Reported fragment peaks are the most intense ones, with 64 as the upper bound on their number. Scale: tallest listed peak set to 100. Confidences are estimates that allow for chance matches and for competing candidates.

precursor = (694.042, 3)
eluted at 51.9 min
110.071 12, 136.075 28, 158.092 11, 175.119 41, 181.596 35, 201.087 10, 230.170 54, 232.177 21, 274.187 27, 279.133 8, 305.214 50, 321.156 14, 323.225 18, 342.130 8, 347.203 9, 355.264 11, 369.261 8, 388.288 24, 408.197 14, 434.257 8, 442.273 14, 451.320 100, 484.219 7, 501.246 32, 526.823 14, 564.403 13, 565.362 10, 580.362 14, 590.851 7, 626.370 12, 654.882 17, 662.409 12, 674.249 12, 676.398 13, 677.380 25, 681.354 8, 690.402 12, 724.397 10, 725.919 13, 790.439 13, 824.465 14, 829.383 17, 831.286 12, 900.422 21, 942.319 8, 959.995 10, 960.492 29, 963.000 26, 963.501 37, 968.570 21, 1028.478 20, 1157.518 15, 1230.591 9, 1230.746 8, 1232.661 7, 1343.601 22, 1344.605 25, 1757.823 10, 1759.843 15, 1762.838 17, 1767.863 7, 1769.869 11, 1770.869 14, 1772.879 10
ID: (+304.21)-K(+304.21)WEQAGAAEYYR
Confidence: firm, 99%
Modified residues: a TMTpro tag on the N-terminus and a TMTpro tag on K1; Intensity explained: 35%; Cleavages seen: 10 of 11; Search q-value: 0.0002; Observed mass: 2079.104 Da
Peaks accounted for: 136.075 (immonium Y) | 158.092 (y1-NH3+) | 175.119 (y1+) | 305.214 (whole tag) | 321.156 (y2-NH3+) | 369.261 (b1++) | 484.219 (y3-NH3+) | 501.246 (y3+) | 526.823 (b3++) | 590.851 (b4++) | 626.370 (b5++) | 654.882 (b6++) | 690.402 (b7++) | 725.919 (b8++) | 790.439 (b9++) | 829.383 (y7+) | 900.422 (y8+) | 1028.478 (y9+) | 1157.518 (y10+) | 1343.601 (y11+) | 1344.605 (y11+ isotope)

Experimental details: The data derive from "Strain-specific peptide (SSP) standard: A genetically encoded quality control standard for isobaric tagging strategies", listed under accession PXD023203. The sample is from Mus musculus. Sample conditions: material: liver; mixed channels: liver from 8 mouse strains (129S1/SvImJ, A/J, C57BL/6J, CAST/EiJ, NOD/ShiLtJ, NZO/HlLtJ, PWK/PhJ, WSB/EiJ). Enzyme used for proteolysis: trypsin. Data were collected with HCD fragmentation on Orbitrap Eclipse.